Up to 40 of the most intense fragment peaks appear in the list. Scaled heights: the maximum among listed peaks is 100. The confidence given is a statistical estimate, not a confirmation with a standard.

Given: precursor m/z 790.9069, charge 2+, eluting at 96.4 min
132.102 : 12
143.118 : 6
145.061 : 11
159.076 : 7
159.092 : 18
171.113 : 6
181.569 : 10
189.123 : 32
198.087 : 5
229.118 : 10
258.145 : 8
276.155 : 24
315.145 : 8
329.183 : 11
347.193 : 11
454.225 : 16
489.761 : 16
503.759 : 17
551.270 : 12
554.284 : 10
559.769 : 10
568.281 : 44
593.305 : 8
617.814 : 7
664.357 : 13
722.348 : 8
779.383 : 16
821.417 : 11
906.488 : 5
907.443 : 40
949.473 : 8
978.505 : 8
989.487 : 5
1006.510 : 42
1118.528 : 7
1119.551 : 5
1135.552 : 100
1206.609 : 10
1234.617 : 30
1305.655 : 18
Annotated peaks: 132.102 (y1) | 189.123 (y2) | 276.155 (y3) | 347.193 (y4) | 315.145 (b2) | 551.270 (b4) | 664.357 (b5) | 779.383 (b6) | 907.443 (b7) | 454.225 (b7^2+) | 1006.510 (b8) | 503.759 (b8^2+) | 1135.552 (b9) | 568.281 (b9^2+) | 1234.617 (b10) | 617.814 (b10^2+) | 1305.655 (b11) | 171.113 (y2-18) | 258.145 (y3-18) | 329.183 (y4-18) | 989.487 (b8-17) | 1118.528 (b9-17) | 559.769 (b9-17^2+) | 145.061 (internal SG) | 159.076 (internal AS) | 229.118 (internal LD) | 159.092 (imm(W))
Peptide candidates: {"WQVHLDQVEVASGL": "secure"}
Modifications: none; Theoretical neutral mass: 1579.7995 Da; Precursor mass error: -0.1 ppm; Matched intensity: 83%; Cleavages seen: 11 of 13; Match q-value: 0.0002; Source protein: Cathepsin D (CTSD, P07339); Residues: 270-283; Observed mass: 1579.799 Da

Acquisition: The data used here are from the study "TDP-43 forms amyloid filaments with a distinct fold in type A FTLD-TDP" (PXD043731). The analysed material came from Homo sapiens. The enzyme used for digestion was chymotrypsin. Instrument: Orbitrap Eclipse; fragmentation: HCD.